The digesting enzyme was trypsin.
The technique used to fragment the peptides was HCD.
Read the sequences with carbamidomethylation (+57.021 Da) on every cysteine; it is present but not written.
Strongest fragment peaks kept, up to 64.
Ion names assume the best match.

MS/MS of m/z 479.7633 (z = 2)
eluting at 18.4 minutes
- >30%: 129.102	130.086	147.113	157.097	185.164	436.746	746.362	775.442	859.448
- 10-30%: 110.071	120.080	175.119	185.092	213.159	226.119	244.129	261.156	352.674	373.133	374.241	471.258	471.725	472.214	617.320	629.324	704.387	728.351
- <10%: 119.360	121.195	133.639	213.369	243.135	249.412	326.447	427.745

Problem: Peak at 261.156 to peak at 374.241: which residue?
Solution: The gap amounts to 113.085; the matching residue is leucine or isoleucine (L/I) at residue mass 113.084.

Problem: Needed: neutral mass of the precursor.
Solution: Result 957.512 Da; calc: (m/z − 1.00728) × 2.

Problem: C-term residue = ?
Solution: Lysine (K).

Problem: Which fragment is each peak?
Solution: 147.113: y1 +K; 261.156: y2 +N; 374.241: y3 +I; 617.320: y5 +EN; 746.362: y6 +E; 859.448: y7 +L; 213.159: b2 +VL; 471.258: b4 +EE; 129.102: y1-H2O; 130.086: y1-NH3; 244.129: y2-NH3; 728.351: y6-H2O; 185.164: a2; 243.135: internal LE; 373.133: internal EEN

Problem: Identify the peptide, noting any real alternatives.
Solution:
- VLEENINK (confidence 99%)

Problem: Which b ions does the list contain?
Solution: b2 and b4.

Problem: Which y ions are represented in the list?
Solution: y1, y2, y3, y5, y6 and y7.

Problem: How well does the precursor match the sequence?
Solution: A theoretical m/z of 479.7638 puts the error at -1.1 ppm.